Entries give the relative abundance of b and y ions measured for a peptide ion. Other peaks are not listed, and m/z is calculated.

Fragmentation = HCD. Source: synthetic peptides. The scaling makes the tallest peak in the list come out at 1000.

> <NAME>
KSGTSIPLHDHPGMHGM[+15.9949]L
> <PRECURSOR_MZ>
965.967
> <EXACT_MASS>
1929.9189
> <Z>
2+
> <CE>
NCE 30
质荷比	相对强度	归属
574.320	1000	b6
758.332	771	y7
1357.614	419	y12
1173.601	325	b11
1036.542	322	b10
473.218	262	y4
798.391	257	b15^2+
895.391	253	y8
900.419	201	b17^2+
826.902	183	b16^2+
679.311	148	y12^2+
1147.477	127	y10
858.403	120	y16^2+
1010.418	120	y9
921.515	118	b9
901.919	118	y17^2+
461.235	114	b5
661.280	110	y6
374.203	61	b4
1458.716	58	b14
216.134	56	b2
604.258	54	y5
END

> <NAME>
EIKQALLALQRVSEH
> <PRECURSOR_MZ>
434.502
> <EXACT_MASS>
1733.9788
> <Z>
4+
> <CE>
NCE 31
质荷比	相对强度	归属
470.254	1000	y8^2+
526.796	784	y9^2+
156.077	691	y1
434.735	492	y7^2+
570.325	143	b5
755.379	121	y6
378.193	116	y6^2+
868.464	87	y7
372.151	62	y3
939.501	61	y8
627.321	51	y5
683.409	51	b6
285.119	50	y2
583.338	46	y10^2+
499.287	36	b4
498.291	31	y13^3+
243.134	24	b2
285.666	19	b5^2+
618.857	16	y11^2+
342.208	13	b6^2+
371.229	11	b3
351.533	8	y9^3+
682.886	7	y12^2+
290.159	4	y7^3+
END

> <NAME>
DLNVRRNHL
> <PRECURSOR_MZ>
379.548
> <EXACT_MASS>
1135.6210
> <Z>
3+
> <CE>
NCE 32
质荷比	相对强度	归属
454.762	1000	y7^2+
511.304	245	y8^2+
397.741	129	y6^2+
132.102	103	y1
434.741	87	b7^2+
377.720	74	b6^2+
269.161	66	y2
503.270	65	b8^2+
868.475	32	b7
229.118	32	b2
539.305	26	y4
442.230	26	b4
348.207	17	y5^2+
383.204	15	y3
754.432	11	b6
343.161	11	b3
END

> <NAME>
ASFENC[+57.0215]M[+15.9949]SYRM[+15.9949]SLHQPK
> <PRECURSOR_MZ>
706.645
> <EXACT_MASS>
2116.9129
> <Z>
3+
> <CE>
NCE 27
质荷比	相对强度	归属
906.895	1000	y14^2+
842.374	931	y13^2+
980.429	580	y15^2+
785.352	283	y12^2+
244.166	262	y2
631.819	194	y10^2+
159.076	172	b2
705.337	127	y11^2+
631.750	106	b10^2+
1023.945	103	y16^2+
549.230	74	b5
937.885	68	b15^2+
506.771	68	y8^2+
147.113	57	y1
435.187	53	b4
588.303	47	y9^2+
509.283	44	y4
306.145	40	b3
856.435	34	y7
END

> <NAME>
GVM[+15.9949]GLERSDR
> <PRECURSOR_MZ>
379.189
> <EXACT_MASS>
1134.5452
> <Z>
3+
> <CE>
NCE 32
质荷比	相对强度	归属
416.717	1000	y7^2+
490.235	667	y8^2+
175.119	567	y1
157.097	319	b2
267.143	222	y4^2+
377.178	129	y3
331.664	108	y5^2+
388.206	85	y6^2+
481.224	49	b9^2+
290.146	39	y2
603.281	29	b6
304.133	25	b3
380.195	19	b7^2+
474.238	13	b5
END

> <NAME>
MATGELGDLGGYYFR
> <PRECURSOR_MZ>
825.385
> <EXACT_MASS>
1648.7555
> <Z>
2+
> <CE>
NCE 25
质荷比	相对强度	归属
1047.489	1000	y9
1160.573	561	y10
762.357	511	y6
875.441	278	y7
724.346	259	y13^2+
990.468	235	y8
1346.638	213	y12
490.197	173	b5
1447.685	149	y13
203.085	133	b2
705.336	132	y5
603.281	130	b6
485.251	119	y3
1289.616	119	y11
304.133	105	b3
775.329	74	b8
322.187	70	y2
175.119	61	y1
888.413	58	b9
759.865	53	y14^2+
660.302	44	b7
361.154	41	b4
648.314	36	y4
580.790	34	y10^2+
673.822	25	y12^2+
645.312	22	y11^2+
1165.519	20	b12
1518.722	17	y14
1328.583	16	b13
945.435	15	b10
1475.651	13	b14
END

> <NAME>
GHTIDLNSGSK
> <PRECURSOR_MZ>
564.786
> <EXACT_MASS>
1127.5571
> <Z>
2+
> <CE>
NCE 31
质荷比	相对强度	归属
195.088	1000	b2
934.484	651	y9
833.436	408	y8
296.135	272	b3
720.352	210	y7
605.325	135	y6
147.113	104	y1
536.275	102	y10^2+
378.198	79	y4
492.241	71	y5
751.373	57	b7
234.145	51	y2
291.166	48	y3
524.246	45	b5
637.330	42	b6
409.219	26	b4
982.459	24	b10
END

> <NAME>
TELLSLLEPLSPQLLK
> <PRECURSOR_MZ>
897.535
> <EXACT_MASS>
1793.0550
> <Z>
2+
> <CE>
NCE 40
质荷比	相对强度	归属
231.098	1000	b2
598.392	532	y5
344.182	427	b3
895.561	398	y8
147.113	229	y1
685.424	152	y6
373.281	105	y3
1024.604	75	y9
1137.688	72	y10
544.298	65	b5
457.266	60	b4
260.197	52	y2
1337.804	40	y12
501.340	34	y4
657.382	25	b6
END